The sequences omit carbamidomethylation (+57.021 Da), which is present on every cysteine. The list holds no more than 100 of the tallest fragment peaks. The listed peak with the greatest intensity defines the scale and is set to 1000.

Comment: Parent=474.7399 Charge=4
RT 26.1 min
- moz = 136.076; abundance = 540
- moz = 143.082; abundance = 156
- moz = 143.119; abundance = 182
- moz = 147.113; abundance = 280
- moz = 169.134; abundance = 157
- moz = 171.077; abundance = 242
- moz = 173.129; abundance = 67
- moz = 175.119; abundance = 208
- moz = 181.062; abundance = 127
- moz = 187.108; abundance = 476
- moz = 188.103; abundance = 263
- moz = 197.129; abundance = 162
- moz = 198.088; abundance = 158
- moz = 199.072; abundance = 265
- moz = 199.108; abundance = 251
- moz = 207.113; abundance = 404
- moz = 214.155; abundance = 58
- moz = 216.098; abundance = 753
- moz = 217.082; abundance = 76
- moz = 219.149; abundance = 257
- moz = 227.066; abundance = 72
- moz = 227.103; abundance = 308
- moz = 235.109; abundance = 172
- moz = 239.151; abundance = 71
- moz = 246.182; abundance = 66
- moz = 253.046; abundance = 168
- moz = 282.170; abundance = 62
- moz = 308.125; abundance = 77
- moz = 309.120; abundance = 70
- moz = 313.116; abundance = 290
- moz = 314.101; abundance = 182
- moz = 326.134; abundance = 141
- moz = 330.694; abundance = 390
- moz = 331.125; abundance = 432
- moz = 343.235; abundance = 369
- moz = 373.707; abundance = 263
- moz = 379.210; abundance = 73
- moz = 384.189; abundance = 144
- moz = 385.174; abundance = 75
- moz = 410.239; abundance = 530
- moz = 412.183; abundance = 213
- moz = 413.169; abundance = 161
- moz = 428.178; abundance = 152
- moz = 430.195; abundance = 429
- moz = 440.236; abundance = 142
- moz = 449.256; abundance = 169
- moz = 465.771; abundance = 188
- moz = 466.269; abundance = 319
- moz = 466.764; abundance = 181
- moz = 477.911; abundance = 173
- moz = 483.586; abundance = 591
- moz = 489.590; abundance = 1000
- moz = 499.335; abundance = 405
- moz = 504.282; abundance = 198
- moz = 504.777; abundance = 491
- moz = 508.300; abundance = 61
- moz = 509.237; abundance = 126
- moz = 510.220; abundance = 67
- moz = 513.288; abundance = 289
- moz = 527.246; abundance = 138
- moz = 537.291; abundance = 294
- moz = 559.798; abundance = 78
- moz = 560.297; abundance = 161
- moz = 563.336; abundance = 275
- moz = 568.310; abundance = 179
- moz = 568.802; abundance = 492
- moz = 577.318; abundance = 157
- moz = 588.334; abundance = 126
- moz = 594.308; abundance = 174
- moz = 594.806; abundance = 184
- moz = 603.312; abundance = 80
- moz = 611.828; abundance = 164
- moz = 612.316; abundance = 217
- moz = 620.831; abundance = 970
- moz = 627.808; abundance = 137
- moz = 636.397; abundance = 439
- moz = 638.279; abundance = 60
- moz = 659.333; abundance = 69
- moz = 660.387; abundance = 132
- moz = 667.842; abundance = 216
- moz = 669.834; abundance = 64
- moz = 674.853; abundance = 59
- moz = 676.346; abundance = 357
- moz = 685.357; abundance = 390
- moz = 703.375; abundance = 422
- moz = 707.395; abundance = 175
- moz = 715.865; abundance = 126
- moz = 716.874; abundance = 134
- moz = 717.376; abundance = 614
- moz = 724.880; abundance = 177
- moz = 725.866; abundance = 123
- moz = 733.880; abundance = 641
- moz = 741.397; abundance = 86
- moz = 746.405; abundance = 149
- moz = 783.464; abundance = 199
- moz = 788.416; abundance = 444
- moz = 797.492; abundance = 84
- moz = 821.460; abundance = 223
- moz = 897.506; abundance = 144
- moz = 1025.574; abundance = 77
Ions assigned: 147.113 [y1]; 246.182 [y2]; 343.235 [y3]; 499.335 [y4]; 636.397 [y5]; 783.464 [y6]; 897.506 [y7]; 449.256 [y7^2]; 1025.574 [y8]; 513.288 [y8^2]; 577.318 [y9^2]; 620.831 [y10^2]; 685.357 [y11^2]; 733.880 [y12^2]; 489.590 [y12^3]; 216.098 [b2]; 331.125 [b3]; 430.195 [b4]; 527.246 [b5]; 504.777 [y8-NH3^2]; 568.802 [y9-NH3^2]; 611.828 [y10-H2O^2]; 612.316 [y10-NH3^2]; 676.346 [y11-H2O^2]; 724.880 [y12-H2O^2]; 198.088 [b2-H2O]; 199.072 [b2-NH3]; 313.116 [b3-H2O]; 314.101 [b3-NH3]; 412.183 [b4-H2O]; 413.169 [b4-NH3]; 509.237 [b5-H2O]; 510.220 [b5-NH3]; 638.279 [b6-H2O]; 188.103 [a2]; 169.134 [VP-CO internal]; 197.129 [VP internal]; 199.108 [PE-CO internal]; 217.082 [TD internal]; 227.103 [PE internal]
Rank 1: NTDVPESQQNFHRPVK, 0.99
Modified residues: none; Molecular formula: C81H126N26O27; Calculated mass: 1894.9286 Da; Matched intensity: 50%; Bond coverage: 14 of 15; Protein's organism: Homo sapiens; Precursor neutral mass: 1894.930 Da; Stretches of unproven order: N1-T2

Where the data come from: Sample source (organism): Homo sapiens. Sample conditions: treatment: SP1 motif DNA; method: label-free. Cleaved with trypsin. The experiment used HCD for fragmentation.